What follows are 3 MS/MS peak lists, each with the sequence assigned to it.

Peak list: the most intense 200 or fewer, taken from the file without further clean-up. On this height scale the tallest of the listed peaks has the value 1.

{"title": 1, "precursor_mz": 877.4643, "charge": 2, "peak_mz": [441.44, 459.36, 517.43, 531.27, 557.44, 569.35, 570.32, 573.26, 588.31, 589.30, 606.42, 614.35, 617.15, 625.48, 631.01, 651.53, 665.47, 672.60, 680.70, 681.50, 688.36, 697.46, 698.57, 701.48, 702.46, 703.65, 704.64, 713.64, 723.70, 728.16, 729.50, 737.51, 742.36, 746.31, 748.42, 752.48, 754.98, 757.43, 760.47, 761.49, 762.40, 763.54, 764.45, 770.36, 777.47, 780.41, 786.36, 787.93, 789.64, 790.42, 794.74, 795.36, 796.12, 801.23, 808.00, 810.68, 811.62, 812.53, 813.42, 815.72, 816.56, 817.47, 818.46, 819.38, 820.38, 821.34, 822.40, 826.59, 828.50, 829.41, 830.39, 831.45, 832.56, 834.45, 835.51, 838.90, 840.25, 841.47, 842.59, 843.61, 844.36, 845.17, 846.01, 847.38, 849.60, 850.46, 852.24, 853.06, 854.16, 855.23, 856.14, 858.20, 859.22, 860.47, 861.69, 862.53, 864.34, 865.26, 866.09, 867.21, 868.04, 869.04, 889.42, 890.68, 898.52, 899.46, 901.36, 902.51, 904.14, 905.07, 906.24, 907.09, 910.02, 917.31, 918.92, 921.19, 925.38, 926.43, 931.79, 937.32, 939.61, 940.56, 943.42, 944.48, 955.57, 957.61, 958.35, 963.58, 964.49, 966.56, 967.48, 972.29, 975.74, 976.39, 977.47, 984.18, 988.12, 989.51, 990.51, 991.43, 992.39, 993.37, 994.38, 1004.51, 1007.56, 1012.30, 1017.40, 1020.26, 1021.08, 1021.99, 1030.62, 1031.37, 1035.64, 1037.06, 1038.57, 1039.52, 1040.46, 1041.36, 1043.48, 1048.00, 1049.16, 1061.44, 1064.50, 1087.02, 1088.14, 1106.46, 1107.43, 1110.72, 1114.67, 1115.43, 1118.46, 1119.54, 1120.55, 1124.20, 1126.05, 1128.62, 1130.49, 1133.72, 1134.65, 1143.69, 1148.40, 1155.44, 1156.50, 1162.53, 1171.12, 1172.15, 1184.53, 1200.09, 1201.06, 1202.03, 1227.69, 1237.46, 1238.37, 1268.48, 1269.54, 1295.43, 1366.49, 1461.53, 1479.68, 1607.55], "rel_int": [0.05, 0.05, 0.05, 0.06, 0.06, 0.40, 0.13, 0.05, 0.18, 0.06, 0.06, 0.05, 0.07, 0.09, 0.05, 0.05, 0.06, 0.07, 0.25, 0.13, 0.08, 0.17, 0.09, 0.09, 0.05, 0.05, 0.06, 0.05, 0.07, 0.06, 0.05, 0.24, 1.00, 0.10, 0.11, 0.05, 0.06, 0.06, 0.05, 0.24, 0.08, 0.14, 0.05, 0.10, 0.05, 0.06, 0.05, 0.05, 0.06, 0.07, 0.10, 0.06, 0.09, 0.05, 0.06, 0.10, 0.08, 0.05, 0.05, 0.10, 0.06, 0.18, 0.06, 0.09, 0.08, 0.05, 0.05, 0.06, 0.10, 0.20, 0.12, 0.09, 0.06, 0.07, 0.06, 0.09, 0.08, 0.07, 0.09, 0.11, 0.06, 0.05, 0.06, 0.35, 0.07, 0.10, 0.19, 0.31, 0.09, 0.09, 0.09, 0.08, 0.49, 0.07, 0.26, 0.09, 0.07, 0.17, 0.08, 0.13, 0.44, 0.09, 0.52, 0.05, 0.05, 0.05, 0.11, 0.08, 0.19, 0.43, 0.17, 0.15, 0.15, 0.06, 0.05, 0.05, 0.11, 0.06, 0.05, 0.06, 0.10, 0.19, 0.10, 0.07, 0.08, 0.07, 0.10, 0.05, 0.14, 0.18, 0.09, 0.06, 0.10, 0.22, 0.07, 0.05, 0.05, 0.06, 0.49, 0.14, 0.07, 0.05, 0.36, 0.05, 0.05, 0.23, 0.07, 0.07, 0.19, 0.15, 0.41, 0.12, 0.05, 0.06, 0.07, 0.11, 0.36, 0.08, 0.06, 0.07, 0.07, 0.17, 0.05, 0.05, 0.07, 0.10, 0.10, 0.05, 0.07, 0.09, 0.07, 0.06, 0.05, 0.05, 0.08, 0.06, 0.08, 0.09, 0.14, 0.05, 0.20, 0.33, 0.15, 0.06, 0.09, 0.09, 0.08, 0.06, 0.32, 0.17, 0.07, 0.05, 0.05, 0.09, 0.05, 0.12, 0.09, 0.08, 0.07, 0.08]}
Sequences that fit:
#1 TILMFSATFPQEIQK (confidence 99%)
Peak labels:
- b_5-H2O+, 588.31
- b_5-H2O+ isotope, 589.30
- y_6+, 742.36
- b_7-H2O+, 746.31
- y_13++, 770.36
- b_8-H2O+, 847.38
- prec-H2O++, 868.04
- y_7+, 889.42
- y_8+, 990.51
- y_8+ isotope, 991.43
- b_9-H2O+, 994.38
- y_9-H2O+, 1043.48
- y_9+, 1061.44
- y_10-H2O+, 1130.49
- y_10+, 1148.40
- b_13+, 1479.68

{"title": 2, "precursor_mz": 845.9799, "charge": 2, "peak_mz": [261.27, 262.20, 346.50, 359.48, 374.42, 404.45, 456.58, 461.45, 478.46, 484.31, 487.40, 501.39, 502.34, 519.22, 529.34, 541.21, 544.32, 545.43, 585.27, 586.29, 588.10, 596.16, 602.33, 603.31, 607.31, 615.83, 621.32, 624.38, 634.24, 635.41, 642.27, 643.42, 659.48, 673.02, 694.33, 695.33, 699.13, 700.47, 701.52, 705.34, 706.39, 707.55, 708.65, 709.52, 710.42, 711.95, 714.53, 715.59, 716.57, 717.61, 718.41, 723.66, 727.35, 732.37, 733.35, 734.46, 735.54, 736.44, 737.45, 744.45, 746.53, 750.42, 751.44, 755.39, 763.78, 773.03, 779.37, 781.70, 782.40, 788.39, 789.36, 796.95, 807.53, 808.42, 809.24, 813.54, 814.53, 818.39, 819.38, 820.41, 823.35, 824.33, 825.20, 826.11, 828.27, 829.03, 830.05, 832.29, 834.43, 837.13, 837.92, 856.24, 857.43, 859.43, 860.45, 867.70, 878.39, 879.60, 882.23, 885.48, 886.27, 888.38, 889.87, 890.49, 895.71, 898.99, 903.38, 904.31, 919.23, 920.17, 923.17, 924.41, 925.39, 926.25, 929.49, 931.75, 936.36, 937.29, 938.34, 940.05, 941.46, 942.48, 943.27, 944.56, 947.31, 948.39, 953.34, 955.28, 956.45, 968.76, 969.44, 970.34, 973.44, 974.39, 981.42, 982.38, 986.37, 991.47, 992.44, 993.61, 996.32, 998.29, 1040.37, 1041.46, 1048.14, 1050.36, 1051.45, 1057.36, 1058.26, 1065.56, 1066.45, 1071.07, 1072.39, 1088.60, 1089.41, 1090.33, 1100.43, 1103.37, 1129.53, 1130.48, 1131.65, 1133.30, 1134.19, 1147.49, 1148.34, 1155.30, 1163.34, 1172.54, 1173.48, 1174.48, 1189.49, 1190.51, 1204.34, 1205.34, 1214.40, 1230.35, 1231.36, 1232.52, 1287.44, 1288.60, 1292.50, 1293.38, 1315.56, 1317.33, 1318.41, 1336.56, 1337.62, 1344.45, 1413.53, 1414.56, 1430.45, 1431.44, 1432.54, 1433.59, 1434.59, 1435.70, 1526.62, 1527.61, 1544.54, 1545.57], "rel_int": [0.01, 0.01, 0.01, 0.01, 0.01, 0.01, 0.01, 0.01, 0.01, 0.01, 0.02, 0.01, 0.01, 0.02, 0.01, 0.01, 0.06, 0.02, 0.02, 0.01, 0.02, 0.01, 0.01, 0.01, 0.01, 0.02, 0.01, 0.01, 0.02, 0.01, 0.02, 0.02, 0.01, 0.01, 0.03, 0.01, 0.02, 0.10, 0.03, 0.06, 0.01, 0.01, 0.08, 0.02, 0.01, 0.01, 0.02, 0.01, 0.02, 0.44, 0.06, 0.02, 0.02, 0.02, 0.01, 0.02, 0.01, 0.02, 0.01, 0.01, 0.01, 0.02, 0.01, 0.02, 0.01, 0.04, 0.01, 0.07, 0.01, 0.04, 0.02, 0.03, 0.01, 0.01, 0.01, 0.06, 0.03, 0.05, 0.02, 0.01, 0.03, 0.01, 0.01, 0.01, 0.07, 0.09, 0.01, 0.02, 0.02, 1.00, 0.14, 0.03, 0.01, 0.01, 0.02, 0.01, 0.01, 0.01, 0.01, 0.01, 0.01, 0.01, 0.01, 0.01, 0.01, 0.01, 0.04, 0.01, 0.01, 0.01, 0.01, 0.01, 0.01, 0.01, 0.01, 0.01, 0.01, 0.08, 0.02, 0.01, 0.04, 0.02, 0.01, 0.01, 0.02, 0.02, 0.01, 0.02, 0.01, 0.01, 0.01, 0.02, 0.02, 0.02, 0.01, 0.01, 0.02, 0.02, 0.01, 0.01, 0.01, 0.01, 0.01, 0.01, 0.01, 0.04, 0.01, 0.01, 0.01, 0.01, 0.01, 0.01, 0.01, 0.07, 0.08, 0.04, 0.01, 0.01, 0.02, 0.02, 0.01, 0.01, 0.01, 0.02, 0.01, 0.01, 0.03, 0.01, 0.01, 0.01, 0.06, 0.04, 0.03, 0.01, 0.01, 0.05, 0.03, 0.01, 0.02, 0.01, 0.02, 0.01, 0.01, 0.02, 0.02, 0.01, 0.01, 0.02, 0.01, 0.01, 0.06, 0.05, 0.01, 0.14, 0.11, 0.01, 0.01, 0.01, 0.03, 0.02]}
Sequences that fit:
#1 EKPFTFQLGVGQVIK (confidence 99%)
Peak labels:
- y_4+, 487.40
- y_5+, 544.32
- y_5+ isotope, 545.43
- y_6+, 643.42
- y_7+, 700.47
- y_7+ isotope, 701.52
- y_13++, 717.61
- y_8+, 813.54
- y_8+ isotope, 814.53
- prec-H2O++, 837.13
- y_9+, 941.46
- y_9+ isotope, 942.48
- b_8-H2O+, 973.44
- y_10+, 1088.60
- b_10+, 1147.49
- b_10+ isotope, 1148.34
- y_13+, 1433.59
- y_13+ isotope, 1434.59

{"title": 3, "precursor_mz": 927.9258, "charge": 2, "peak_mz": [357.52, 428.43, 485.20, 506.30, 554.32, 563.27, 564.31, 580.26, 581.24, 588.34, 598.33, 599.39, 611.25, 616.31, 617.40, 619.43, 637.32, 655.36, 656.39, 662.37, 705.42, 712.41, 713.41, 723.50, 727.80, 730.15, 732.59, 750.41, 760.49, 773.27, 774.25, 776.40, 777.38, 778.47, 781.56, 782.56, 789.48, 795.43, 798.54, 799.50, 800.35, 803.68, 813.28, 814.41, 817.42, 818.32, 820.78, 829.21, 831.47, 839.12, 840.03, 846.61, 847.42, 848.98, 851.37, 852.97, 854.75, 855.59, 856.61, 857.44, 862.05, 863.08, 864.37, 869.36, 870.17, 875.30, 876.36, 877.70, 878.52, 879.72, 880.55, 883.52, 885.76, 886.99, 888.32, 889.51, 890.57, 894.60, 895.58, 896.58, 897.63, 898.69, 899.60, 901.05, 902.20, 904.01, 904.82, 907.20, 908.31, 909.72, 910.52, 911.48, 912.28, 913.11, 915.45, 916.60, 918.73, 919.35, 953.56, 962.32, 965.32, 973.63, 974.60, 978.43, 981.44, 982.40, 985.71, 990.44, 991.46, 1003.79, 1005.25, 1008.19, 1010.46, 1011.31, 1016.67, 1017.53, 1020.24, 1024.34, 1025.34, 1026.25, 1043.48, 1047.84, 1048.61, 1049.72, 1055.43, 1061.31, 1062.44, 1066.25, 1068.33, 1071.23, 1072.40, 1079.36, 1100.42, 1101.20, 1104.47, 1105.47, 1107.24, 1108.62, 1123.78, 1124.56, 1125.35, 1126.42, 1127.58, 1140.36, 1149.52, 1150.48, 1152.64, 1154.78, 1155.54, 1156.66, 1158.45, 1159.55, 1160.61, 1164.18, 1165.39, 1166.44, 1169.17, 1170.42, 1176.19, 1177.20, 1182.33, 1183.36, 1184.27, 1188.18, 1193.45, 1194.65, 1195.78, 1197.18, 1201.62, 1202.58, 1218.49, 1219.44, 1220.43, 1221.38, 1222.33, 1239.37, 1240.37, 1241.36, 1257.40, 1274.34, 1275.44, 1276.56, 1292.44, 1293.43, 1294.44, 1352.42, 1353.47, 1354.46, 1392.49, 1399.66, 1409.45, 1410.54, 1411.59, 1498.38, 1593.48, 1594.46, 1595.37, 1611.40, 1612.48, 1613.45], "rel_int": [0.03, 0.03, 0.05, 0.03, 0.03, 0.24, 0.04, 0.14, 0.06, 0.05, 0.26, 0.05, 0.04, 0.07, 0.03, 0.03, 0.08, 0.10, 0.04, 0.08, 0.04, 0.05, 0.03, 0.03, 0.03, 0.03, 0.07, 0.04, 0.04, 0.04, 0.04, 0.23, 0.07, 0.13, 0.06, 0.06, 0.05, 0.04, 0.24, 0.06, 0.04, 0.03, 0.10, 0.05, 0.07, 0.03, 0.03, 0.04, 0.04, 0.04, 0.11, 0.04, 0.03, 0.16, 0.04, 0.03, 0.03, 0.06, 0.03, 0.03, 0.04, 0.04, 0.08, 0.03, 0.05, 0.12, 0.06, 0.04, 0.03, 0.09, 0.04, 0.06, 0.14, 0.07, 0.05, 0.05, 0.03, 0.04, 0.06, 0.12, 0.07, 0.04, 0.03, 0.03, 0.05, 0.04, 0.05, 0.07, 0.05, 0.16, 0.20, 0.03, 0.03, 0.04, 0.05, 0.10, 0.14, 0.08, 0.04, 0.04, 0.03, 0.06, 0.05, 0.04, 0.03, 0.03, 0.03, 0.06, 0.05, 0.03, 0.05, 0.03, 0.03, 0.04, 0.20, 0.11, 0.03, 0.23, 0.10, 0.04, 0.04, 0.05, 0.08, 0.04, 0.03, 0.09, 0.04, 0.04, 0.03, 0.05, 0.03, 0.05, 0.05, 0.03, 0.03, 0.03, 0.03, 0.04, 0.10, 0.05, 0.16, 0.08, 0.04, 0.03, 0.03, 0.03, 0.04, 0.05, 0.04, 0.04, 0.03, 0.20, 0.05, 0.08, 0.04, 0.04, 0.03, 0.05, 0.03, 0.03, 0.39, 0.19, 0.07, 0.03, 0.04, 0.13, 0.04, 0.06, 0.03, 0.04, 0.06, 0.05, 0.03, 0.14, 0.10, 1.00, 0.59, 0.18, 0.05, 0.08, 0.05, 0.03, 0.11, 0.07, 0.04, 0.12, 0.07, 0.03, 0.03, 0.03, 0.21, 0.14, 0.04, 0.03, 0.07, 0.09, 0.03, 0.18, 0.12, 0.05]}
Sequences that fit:
#1 GTTWGIGGTC[Methylthio]VNVGC[Methylthio]IPK (confidence 99%)
Peak labels:
- y_5+ or y_10++, 563.27
- b_8+, 730.15
- b_9-H2O+, 813.28
- b_9-H2O+ isotope, 814.41
- y_16++, 848.98
- y_8+, 875.30
- y_8+ isotope, 876.36
- prec-H2O++, 918.73
- y_9+, 1024.34
- y_9+ isotope, 1025.34
- b_11-H2O+, 1061.31
- b_11-H2O+ isotope, 1062.44
- b_11+, 1079.36
- y_10+, 1125.35
- y_10+ isotope, 1126.42
- y_11+, 1182.33
- y_11+ isotope, 1183.36
- b_12+, 1193.45
- y_12-H2O+, 1221.38
- y_12+, 1239.37
- y_12+ isotope, 1240.37
- b_13+, 1292.44
- b_13+ isotope, 1293.43
- y_13+, 1352.42
- y_13+ isotope, 1353.47
- y_14-NH3+, 1392.49
- y_14+, 1409.45
- y_14+ isotope, 1410.54
- b_15+, 1498.38
- b_16-NH3+, 1594.46
- b_16-NH3+ isotope, 1595.37
- b_16+, 1611.40
- b_16+ isotope, 1612.48

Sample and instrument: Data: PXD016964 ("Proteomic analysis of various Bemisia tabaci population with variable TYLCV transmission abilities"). Sample species: Bemisia tabaci. The sample: material: whole adult insects; medium: cotton seedlings. The peptides result from digestion with trypsin. Spectra were acquired on LTQ Orbitrap Velos. The fragment scans are low resolution (about ±0.5 m/z).